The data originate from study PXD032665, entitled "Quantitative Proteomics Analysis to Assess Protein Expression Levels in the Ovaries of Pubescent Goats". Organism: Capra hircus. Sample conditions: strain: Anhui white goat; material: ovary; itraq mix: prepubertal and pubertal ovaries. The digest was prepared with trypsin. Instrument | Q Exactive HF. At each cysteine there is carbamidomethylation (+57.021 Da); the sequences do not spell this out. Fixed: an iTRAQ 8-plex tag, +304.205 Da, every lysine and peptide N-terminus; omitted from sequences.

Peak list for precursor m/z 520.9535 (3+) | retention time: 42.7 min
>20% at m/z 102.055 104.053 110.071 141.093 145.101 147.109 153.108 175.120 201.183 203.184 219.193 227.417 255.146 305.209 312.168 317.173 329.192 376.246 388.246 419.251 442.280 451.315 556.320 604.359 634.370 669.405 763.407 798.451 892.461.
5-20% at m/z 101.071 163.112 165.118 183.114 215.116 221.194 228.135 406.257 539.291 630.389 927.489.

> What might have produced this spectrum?
TDLEELNLGPR [very strong, 99%]

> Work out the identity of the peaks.
ion	m/z
Imm-E	102.055
y1	175.120
y2-NH3	255.146
y3-NH3	312.168
y3	329.192
b1	406.257
y4	442.280
y5-NH3	539.291
y5	556.320
b3	634.370
y6	669.405
b4	763.407
y7	798.451
b5	892.461
y8	927.489

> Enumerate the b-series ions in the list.
b1, b3, b4 and b5.